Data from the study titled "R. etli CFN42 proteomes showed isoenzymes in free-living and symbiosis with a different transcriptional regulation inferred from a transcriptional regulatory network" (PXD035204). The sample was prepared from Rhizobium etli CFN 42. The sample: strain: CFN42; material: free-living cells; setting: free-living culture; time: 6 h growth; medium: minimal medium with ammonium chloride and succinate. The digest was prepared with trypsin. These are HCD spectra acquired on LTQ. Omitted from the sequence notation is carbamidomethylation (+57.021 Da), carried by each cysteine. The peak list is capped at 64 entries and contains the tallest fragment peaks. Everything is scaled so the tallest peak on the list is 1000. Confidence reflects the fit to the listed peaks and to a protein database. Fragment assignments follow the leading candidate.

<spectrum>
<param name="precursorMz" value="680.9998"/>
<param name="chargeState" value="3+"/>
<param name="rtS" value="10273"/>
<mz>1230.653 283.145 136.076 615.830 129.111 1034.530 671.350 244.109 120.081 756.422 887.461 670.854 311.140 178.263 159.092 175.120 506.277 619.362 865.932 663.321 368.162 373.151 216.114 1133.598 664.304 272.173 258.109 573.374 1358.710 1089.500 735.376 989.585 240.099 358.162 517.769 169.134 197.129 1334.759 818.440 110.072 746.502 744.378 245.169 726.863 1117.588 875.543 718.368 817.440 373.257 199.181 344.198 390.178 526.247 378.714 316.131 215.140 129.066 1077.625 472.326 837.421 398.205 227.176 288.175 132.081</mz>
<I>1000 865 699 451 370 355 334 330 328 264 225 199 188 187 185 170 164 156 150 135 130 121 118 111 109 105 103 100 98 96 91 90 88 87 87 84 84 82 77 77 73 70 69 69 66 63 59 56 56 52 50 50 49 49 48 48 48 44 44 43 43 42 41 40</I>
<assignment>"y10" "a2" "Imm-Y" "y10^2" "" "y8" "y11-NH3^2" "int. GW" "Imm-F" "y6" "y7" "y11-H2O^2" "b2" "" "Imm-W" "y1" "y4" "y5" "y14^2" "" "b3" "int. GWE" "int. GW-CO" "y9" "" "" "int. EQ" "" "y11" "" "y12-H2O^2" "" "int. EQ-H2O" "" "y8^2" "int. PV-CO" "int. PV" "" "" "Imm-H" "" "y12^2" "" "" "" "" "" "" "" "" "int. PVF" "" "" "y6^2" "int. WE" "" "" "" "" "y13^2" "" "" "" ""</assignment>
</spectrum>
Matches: {"YFGWEQPVFMHLSLMR": "very high"}
PTMs: none | Elemental formula: C97H137N23O22S2 | Precursor mass error: +1.3 ppm | Explained intensity: 75% | Cleavages seen: 12 of 15 | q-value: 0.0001 | Source protein: Glutamate--tRNA ligase (gltX, Q2K425) | Position in protein: 236-251 | Organism: Rhizobium etli | Precursor neutral mass: 2039.978 Da | Residues the ladder does not order: Y1-F2, S13-M15